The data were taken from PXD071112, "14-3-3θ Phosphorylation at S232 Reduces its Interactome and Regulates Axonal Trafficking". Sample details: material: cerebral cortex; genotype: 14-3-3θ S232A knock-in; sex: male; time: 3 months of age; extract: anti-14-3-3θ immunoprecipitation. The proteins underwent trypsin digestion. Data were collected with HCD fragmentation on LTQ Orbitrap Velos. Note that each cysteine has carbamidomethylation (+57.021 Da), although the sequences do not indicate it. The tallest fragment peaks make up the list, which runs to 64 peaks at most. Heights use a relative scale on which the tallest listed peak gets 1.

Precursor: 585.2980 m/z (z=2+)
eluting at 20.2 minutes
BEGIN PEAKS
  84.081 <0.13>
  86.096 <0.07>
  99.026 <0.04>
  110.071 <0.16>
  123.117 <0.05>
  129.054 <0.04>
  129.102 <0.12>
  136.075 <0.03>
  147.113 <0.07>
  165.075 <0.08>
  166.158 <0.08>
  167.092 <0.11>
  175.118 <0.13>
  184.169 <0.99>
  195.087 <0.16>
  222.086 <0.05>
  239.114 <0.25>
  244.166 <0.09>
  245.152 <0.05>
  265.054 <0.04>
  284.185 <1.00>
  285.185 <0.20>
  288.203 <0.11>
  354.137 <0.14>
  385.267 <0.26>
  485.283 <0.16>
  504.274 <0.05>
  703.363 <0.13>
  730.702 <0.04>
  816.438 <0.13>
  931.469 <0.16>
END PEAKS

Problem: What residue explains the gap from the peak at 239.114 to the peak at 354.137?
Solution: The separation is 115.023, consistent with aspartate (D) at residue mass 115.027.

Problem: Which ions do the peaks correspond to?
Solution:
immonium L/I: 86.096
immonium H: 110.071
y1: 175.118
b2: 239.114
y2: 288.203
b3: 354.137
y4: 504.274
y6: 703.363
y7: 816.438
y8: 931.469

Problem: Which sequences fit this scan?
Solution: THDIAQSEIR
Posterior probability: 0.99

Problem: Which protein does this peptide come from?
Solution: HECT-type E3 ubiquitin transferase (Herc1, E9PZP8), residues 2493 to 2502.

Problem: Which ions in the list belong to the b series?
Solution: b2 and b3.

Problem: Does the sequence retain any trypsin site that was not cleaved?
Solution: None present.